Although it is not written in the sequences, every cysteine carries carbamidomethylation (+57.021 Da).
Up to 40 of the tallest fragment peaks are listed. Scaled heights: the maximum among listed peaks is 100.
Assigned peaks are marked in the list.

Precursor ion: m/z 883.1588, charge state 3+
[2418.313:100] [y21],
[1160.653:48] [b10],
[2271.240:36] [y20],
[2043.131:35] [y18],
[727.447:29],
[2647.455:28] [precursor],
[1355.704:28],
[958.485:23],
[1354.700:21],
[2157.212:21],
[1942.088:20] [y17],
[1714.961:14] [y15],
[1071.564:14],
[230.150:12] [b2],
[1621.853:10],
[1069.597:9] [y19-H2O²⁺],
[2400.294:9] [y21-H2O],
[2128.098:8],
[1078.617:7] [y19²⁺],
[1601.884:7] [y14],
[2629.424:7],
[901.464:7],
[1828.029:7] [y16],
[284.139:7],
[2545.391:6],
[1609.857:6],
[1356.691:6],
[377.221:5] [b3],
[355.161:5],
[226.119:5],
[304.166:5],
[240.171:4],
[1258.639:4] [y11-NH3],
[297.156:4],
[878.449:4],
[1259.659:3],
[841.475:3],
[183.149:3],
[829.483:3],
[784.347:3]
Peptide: TKFDLTNLLNVLDFPGLNSTLRR
Estimated probability: 0.90
Modified residues: none
Chemical formula: C119H195N33O35
Monoisotopic mass: 2646.4493 Da
Mass error: +2.0 ppm
Share of listed intensity explained: 59%
Protein's organism: Nematostella vectensis

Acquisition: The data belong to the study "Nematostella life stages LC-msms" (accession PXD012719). Biological source: Nematostella vectensis. Proteolysis was carried out with trypsin. The measurements were made on Q Exactive. Fragment m/z values are singly charged equivalents where a charge could be assigned, and as recorded otherwise.